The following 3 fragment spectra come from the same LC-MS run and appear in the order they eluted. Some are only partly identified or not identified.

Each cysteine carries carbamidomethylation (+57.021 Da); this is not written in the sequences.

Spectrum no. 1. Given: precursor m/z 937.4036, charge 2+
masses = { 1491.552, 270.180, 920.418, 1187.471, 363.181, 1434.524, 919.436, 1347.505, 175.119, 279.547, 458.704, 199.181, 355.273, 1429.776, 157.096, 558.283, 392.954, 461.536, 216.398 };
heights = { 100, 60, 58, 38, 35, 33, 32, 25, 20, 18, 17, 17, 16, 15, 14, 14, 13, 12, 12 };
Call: VGLIGSCTNS(+27.99)SYEDMGR - unlikely, 35% / VGLIGSCTNSS(+27.99)YEDMGR - unlikely, 35% / VGLIGSCT(+27.99)NSSYEDMGR - unlikely, 15%
Organism: Homo sapiens
Marked peaks, assuming the first: 157.10 b2 | 175.12 y1 | 270.18 b3 | 363.18 y3 | 1187.47 y10 | 1347.51 y11 | 1434.52 y12 | 1491.55 y13

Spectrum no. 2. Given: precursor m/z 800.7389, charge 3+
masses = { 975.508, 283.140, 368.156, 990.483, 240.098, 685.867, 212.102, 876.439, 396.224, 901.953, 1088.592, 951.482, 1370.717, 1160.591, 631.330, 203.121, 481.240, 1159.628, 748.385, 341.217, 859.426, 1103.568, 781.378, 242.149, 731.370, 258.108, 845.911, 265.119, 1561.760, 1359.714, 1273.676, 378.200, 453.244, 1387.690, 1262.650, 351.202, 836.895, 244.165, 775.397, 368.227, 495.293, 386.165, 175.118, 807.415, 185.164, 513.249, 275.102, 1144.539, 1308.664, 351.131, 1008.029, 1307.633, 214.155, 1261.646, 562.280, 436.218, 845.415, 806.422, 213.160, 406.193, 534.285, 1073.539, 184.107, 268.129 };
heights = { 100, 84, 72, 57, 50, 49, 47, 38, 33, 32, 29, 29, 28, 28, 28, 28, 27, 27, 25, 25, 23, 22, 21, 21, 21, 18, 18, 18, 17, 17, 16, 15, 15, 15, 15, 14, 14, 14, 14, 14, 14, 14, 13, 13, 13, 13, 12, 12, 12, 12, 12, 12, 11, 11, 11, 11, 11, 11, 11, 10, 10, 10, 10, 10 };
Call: EQQIVIQSSGGLSKD(-18.01)DIENMVK - unlikely, 15% / EQQIVIQSSGGLSKDD(-18.01)IENMVK - unlikely, 15%
Marked peaks, assuming the first: 240.10 b2-H2O | 258.11 b2 | 341.22 QIV internal | 368.16 b3-H2O | 386.17 b3 | 481.24 b4-H2O | 781.38 y15 2+ | 836.90 y16-NH3 2+ | 845.42 y16 2+ | 845.91 y16 2+ M+1 | 901.95 y17 2+ | 951.48 y18 2+ | 1008.03 y19 2+ | 1073.54 y9 | 1387.69 y13 | 1561.76 y15

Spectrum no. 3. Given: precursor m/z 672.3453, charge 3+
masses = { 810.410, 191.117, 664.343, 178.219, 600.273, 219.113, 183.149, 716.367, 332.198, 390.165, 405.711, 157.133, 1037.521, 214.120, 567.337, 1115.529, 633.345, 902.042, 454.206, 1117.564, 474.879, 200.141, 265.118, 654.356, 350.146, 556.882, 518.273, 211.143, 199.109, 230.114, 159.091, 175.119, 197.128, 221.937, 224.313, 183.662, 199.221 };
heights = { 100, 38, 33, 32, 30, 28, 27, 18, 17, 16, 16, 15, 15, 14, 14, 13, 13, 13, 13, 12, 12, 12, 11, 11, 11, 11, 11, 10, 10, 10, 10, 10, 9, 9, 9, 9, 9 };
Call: AFLASPEYVNLPINGNGKQ(-17.03) - unlikely, 20% / AFLASPEYVNLPIN(-17.03)GNGKQ - unlikely, 10% / AFLASPEYVNLPINGN(-17.03)GKQ - unlikely, 10%
Marked peaks, assuming the first: 183.15 LP-CO internal | 191.12 a2 | 211.14 LP internal | 214.12 VN internal | 219.11 b2 | 332.20 b3 | 390.17 PEY internal | 405.71 y8 2+ | 600.27 y6 | 716.37 b7 | 810.41 y8 | 1037.52 y10

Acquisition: The specimen is from Homo sapiens. Proteins were cut into peptides with trypsin. Acquisition instrument: Orbitrap Fusion Lumos.